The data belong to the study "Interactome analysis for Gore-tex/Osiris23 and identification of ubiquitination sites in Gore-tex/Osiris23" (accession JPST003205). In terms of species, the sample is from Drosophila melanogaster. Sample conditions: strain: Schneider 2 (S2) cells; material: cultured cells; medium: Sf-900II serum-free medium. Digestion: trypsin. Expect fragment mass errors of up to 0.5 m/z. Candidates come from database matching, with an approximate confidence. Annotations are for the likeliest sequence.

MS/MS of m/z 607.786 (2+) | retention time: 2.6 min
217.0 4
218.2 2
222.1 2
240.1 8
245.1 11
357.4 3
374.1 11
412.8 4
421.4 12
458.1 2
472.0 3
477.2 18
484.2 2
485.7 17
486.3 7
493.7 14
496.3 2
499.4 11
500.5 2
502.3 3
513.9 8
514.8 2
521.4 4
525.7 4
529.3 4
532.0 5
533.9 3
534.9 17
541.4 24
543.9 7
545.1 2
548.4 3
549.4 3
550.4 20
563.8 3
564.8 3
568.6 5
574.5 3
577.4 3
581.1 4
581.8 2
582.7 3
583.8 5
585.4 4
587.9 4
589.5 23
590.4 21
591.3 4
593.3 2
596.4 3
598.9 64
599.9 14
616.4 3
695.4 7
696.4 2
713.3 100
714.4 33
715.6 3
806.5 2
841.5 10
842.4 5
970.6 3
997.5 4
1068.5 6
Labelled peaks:
529.3: y5
616.4: y6
713.3: y7
841.5: y8
421.4: y8^2
970.6: y9
485.7: y9^2
550.4: y10^2
245.1: b2
374.1: b3
502.3: b4
997.5: b9
499.4: b9^2
1068.5: b10
534.9: b10^2
695.4: y7-H2O
541.4: y10-H2O^2
484.2: b4-H2O
217.0: a2
598.9: precursor-H2O^2
714.4: y7 M+1
ID: DEEKPSSSHAK
P(correct): 0.98
Share of listed intensity explained: 62%
From protein: GH02075p (Tspo, Q9VPR1)
Residues: 173-183
Neutral mass: 1213.557 Da
Order not shown by the fragments: S7-H9